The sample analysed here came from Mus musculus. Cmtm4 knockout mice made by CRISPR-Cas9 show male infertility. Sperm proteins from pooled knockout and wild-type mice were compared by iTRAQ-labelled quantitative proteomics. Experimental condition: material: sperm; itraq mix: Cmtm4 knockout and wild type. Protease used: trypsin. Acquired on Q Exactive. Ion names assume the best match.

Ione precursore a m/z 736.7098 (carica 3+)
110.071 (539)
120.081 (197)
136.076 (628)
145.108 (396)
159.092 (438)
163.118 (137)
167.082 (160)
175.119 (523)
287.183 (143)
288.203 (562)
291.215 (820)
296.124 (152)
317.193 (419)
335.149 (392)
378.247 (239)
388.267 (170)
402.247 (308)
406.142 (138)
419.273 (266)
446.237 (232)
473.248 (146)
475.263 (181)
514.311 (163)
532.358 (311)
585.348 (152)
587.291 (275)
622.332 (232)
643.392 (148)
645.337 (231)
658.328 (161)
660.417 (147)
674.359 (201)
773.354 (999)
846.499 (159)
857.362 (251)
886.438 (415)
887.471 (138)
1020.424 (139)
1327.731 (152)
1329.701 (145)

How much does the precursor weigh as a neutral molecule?
That works out to 2207.108 Da: (m/z − 1.00728) × 3.

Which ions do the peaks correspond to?
y1 = 291.215 | y2 = 419.273 | y3 = 532.358 | y4 = 660.417 | y5 = 846.499 | b3 = 473.248 | b4 = 587.291 | b5 = 658.328 | b6 = 773.354 | b7 = 886.438 | y2-17 = 402.247 | y4-17 = 643.392 | Imm-Y = 136.076 | Imm-W = 159.092 | cleaved tag = 145.108

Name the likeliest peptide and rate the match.
(itraq4)-QEANADLPSEYWQIQK(itraq4) [secure, 99%]

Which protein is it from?
Outer dynein arm-docking complex subunit 2 (Odad2, B2RY50), residues 434 to 449.

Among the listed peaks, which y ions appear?
y1, y2, y3, y4 and y5.

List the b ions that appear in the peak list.
b3, b4, b5, b6 and b7.

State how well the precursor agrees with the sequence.
Error -1.2 ppm vs. calculated m/z 736.7107.